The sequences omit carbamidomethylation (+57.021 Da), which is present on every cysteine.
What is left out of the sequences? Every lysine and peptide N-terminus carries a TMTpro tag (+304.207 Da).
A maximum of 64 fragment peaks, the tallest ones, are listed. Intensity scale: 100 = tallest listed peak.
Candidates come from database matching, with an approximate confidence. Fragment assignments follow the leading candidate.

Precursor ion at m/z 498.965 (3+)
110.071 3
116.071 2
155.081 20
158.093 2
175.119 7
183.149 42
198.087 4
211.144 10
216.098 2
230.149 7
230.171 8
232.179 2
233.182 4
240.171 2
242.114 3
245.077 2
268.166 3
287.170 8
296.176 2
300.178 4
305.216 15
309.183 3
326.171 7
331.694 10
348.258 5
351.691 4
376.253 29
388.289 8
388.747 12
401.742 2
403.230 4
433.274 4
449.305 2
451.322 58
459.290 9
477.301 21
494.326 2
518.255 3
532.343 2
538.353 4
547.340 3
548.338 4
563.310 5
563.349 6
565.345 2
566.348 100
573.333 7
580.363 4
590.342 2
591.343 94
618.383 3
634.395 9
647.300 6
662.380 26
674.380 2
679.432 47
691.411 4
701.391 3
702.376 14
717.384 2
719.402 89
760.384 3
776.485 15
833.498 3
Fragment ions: [(451.322, "y1"), (566.348, "y2"), (679.432, "y3"), (776.485, "y4"), (388.747, "y4^2"), (376.253, "b1"), (477.301, "b2"), (591.343, "b3"), (662.380, "b4"), (719.402, "b5"), (548.338, "y2-H2O"), (459.290, "b2-H2O"), (573.333, "b3-H2O"), (701.391, "b5-H2O"), (702.376, "b5-NH3"), (348.258, "a1"), (449.305, "a2"), (563.349, "a3"), (691.411, "a5"), (155.081, "int(GP)"), (183.149, "int(PL-CO)"), (198.087, "int(TN-H2O)"), (211.144, "int(PL)"), (216.098, "int(TN)"), (268.166, "int(GPL)"), (326.171, "int(PLD)"), (305.216, "intact tag")]
Ranked matches:
* ATNAGPLDK | very high, 99%
Calculated monoisotopic mass: 1493.8699 Da
Explained intensity: 81%
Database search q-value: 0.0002
Source protein: Mediator of RNA polymerase II transcription subunit 1 (MED1, Q15648)

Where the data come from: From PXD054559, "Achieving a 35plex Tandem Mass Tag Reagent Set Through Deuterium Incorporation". Sample origin: Homo sapiens. Proteolysis was carried out with trypsin. Dissociation method: HCD.